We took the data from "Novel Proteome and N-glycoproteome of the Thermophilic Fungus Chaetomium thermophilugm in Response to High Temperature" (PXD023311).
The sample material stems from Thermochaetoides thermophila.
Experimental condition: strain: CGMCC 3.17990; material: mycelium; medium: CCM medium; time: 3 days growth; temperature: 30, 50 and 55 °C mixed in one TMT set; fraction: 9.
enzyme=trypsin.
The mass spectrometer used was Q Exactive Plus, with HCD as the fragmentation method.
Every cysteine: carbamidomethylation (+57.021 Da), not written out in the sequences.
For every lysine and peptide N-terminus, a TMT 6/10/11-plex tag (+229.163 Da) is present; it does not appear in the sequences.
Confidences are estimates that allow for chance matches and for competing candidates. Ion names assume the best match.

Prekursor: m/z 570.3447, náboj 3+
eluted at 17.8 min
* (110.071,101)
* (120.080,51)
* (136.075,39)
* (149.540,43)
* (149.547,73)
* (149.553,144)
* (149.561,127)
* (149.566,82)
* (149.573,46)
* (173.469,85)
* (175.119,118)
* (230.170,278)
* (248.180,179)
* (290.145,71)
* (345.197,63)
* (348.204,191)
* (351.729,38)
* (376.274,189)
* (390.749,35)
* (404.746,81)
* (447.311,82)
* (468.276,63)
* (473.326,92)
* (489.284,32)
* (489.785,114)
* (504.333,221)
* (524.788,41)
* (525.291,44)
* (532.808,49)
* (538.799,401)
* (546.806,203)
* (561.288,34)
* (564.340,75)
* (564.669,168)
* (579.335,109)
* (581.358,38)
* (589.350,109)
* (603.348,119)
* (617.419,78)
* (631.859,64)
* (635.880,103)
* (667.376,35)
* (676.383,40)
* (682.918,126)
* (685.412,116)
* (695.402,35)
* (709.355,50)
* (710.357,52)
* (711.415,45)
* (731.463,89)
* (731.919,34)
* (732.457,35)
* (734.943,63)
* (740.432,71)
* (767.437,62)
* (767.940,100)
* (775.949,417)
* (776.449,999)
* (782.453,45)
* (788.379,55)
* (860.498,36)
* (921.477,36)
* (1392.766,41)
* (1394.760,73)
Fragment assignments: 376.274: y1, 447.311: y2, 504.333: y3, 617.419: y4, 731.463: y5, 860.498: y6, 682.918: y8 2+, 345.197: b1, 351.729: b2 2+, 489.785: b4 2+, 546.806: b5 2+, 603.348: b6 2+, 631.859: b7 2+, 667.376: b8 2+, 564.340: prec-H2O 3+, 564.669: prec-NH3 3+, 120.080: F immonium, 230.170: cleaved tag
Sequence: DKFENLGAK (confident)
Elemental formula: C69[13C]12H132N15[15N]3O21
Theoretical neutral mass: 1708.0128 Da
Precursor error: -0.3 ppm
Backbone bonds with an ion: 8 of 8
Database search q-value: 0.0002
Protein match: Mitochondrial heat shock protein 60-like protein (CTHT_0006080, G0RYB3)
Position in protein: 90-98
Precursor neutral mass: 1708.012 Da